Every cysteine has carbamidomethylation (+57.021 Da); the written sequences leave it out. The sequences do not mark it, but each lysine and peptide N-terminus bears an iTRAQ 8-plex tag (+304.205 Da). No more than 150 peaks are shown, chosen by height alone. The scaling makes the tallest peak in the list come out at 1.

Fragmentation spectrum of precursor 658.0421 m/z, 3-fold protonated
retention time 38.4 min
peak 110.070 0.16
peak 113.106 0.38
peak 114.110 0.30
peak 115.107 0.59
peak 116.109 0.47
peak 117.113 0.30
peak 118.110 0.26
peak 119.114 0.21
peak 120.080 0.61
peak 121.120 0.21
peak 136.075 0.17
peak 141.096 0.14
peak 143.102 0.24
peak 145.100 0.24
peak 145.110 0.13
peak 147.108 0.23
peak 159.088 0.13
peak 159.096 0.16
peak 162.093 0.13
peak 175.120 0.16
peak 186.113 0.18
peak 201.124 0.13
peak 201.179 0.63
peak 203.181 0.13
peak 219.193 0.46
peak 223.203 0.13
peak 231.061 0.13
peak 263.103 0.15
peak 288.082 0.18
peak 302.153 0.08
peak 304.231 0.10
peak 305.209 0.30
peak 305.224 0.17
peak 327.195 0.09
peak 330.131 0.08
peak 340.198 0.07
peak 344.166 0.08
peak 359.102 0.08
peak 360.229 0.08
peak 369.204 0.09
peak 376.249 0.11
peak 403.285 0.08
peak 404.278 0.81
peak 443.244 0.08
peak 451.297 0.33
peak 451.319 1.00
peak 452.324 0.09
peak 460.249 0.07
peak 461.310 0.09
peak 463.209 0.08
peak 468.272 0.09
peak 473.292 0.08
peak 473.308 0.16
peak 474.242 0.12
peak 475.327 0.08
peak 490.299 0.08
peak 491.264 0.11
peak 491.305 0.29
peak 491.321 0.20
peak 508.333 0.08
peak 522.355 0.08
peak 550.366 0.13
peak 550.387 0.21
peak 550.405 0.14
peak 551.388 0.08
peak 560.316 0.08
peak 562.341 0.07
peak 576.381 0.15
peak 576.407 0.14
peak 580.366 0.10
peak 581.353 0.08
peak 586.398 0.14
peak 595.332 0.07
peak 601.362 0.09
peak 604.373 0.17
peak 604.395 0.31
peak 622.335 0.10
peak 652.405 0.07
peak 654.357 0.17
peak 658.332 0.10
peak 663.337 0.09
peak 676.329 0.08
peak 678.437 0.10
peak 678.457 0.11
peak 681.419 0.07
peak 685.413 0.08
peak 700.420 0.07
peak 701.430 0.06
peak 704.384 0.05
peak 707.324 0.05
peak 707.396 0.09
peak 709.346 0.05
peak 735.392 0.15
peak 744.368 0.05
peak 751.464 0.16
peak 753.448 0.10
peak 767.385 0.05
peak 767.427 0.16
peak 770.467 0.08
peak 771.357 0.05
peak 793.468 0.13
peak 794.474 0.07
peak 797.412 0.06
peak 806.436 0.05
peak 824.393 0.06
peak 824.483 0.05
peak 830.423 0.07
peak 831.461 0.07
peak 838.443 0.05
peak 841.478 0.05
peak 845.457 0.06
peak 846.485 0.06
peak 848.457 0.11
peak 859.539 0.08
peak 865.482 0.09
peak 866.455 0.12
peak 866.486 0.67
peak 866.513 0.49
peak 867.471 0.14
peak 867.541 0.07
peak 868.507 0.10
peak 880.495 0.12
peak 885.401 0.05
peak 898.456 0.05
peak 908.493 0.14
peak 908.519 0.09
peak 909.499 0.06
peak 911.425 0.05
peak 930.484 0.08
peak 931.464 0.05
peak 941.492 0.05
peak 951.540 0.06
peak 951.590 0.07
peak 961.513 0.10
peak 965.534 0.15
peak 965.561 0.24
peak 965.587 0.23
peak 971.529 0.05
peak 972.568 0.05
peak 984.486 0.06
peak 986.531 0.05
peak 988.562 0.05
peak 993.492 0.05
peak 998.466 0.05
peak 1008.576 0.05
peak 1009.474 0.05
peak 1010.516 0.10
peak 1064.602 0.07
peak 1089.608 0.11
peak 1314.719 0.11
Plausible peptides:
#1 VSLFDVVDDGAVK (confidence 0.99)
PTMs: only the fixed ones | Formula: C75[13C]14H146N20[15N]2O27 | Precursor mass error: -4.7 ppm | Matched intensity: 36% | Neutral mass: 1971.104 Da
Annotation: 113.106 reporter ion; 114.110 reporter ion; 115.107 reporter ion; 116.109 reporter ion; 117.113 reporter ion; 118.110 reporter ion; 119.114 reporter ion; 121.120 reporter ion; 288.082 int(DDG); 330.131 int(VDD); 404.278 b_1; 451.319 y_1; 452.324 y_1 isotope; 473.308 b_2-H2O; 491.321 b_2; 550.387 y_2; 551.388 y_2 isotope; 576.407 a_3; 586.398 b_3-H2O; 604.395 b_3; 678.437 y_4; 751.464 b_4; 793.468 y_5; 794.474 y_5 isotope; 866.486 b_5; 908.493 y_6; 909.499 y_6 isotope; 965.561 b_6; 1089.608 y_8-NH3

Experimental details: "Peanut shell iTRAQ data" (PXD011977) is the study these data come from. The sample under study is from Arachis hypogaea. Sample details: run type: fraction series; material: shell; extract: high-pH reversed-phase peptide fraction; itraq channels: mixed treatment conditions. The digesting enzyme was trypsin. Acquisition instrument: TripleTOF 5600.